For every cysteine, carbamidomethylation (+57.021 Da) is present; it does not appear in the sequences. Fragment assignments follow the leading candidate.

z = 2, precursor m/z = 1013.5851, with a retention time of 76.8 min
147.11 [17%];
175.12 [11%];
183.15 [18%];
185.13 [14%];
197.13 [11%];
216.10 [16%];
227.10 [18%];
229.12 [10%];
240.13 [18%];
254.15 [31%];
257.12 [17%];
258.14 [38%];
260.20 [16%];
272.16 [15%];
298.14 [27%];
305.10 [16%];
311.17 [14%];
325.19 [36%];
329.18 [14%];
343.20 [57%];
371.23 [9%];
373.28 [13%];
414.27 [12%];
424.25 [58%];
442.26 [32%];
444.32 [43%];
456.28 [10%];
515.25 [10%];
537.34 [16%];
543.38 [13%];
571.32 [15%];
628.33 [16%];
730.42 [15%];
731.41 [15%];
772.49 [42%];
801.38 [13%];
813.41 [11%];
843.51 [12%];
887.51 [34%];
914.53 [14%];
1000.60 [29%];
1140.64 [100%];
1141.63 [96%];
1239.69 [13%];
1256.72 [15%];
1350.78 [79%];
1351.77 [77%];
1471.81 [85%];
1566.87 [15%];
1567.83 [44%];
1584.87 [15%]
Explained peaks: -
Peptide: unidentified
Neutral mass: 2025.156 Da

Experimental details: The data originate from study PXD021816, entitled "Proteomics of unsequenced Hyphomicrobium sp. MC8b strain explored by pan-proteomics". The sample was taken from Hyphomicrobium sp. MC8b. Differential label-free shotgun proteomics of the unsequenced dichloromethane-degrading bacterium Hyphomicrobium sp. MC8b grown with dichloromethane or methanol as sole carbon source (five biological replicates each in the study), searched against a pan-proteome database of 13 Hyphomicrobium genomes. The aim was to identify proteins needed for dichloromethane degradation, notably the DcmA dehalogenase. Experimental condition: strain: MC8b; material: cells; medium: mineral minimal medium; time: exponential phase; genome: PRJEB40967. Peptides were generated by digestion with trypsin. Measured on Q Exactive HF.